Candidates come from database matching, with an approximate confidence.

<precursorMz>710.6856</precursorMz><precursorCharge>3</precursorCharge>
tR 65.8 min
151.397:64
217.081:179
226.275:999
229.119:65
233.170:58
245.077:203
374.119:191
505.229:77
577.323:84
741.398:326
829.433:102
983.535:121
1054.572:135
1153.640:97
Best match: DEEVEFEVVANKPQQNVR
Match confidence: probable, 90%
Close rivals: nothing close
PTMs: none
Theoretical neutral mass: 2129.0389 Da
Precursor mass error: -1.8 ppm
Explained intensity: 59%
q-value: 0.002
Protein: Ribosomal protein (CHLRE_02g088900v5, A8I8Z4)
Organism: Chlamydomonas reinhardtii
Measured neutral mass: 2129.035 Da
Order taken from the database: D1-E2, E5-V8, N11-K12, P13-R18
What each peak is: a2 (217.081); internal-EV (229.119); b2 (245.077); b3 (374.119); internal-EVEF (505.229); y10++ (577.323); y6 (741.398); y14++ (829.433); y8 (983.535); y9 (1054.572); y10 (1153.640)

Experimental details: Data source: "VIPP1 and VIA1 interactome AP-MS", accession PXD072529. Species in the dataset: Synechocystis sp. PCC 6803 and Chlamydomonas reinhardtii. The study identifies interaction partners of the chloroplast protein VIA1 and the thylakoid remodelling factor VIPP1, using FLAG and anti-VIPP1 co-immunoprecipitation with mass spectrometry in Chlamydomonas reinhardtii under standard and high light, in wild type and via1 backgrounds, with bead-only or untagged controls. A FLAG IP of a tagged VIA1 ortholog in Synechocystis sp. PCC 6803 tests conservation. Conditions of this sample: extract: co-immunoprecipitation eluate, in-gel trypsin digest. Cleavage enzyme: trypsin. Fragmentation = HCD.